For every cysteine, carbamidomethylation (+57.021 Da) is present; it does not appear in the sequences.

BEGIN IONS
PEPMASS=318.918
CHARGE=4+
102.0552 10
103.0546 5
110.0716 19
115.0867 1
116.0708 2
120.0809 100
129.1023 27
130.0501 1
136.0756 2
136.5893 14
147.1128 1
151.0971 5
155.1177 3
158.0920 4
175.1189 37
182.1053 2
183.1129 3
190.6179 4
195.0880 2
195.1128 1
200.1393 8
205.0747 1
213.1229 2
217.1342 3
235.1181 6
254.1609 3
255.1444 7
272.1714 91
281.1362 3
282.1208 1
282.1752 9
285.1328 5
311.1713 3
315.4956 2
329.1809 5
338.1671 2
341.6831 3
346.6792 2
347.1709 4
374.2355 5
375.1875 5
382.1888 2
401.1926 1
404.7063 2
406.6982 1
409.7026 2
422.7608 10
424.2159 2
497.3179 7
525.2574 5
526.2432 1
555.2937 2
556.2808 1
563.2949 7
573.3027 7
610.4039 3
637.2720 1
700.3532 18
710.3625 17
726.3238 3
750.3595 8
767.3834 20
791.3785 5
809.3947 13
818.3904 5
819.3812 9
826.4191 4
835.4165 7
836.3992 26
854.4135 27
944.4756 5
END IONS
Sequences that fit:
1. KAEPFHGSFPR: 99%
Modified residues: none | Theoretical neutral mass: 1271.6411 Da | Intensity explained: 74% | Bonds covered: 10 of 10 | Observed mass: 1271.643 Da | Residues the ladder does not order: none
Matched peaks: 102.06 immonium E | 110.07 immonium H | 120.08 immonium F | 136.59 y2²⁺ | 158.09 y1-NH3 | 175.12 y1 | 183.11 b2-NH3 | 195.09 int HG | 200.14 b2 | 254.16 y2-H2O | 255.14 y2-NH3 | 272.17 y2 | 282.12 int HGS | 285.13 int FH | 311.17 b3-H2O | 315.50 y8³⁺ | 329.18 b3 | 346.68 b6-H2O²⁺ | 347.17 b6-NH3²⁺ | 375.19 b7-H2O²⁺ | 382.19 y10³⁺ | 424.22 y7²⁺ | 526.24 int PFHGS | 555.29 b5-H2O | 556.28 b5-NH3 | 563.29 y5 | 573.30 b5 | 700.35 y6 | 710.36 b6 | 750.36 b7-NH3 | 767.38 b7 | 826.42 a8 | 836.40 b8-H2O | 854.41 b8 | 944.48 y8

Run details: organism=Arabidopsis thaliana. Recorded for this sample: strain: Col-0; material: root; treatment: biotin 150 µM, 1 h; extract: streptavidin pull-down of biotinylated proteins. The proteins had been digested by trypsin. Instrument | Q Exactive HF. These are deconvoluted peaks, so an ion of higher charge, the precursor included, can appear at its 1+ m/z.